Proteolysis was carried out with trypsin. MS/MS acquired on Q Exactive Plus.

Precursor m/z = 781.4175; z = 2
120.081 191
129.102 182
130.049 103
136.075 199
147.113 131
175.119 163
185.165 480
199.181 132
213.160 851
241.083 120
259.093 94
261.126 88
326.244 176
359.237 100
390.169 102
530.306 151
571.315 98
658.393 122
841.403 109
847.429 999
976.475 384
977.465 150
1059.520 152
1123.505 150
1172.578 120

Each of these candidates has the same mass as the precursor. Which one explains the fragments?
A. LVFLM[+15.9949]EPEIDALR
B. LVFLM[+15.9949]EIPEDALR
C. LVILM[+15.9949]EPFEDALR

Choice C, LVILM[+15.9949]EPFEDALR. For the b and y ions, the match counts are 3 for A, 3 for B and 7 for C.

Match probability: 0.99
Ion assignments: y(7) at 847.429, b(2) at 213.160, a(2) at 185.165, y(8) at 976.475, Imm-F at 120.081, b(3) at 326.244, y(1) at 175.119, y(9) at 1123.505, int(LM[+15.9949]E) at 390.169, y(3) at 359.237, int(LM[+15.9949]) at 261.126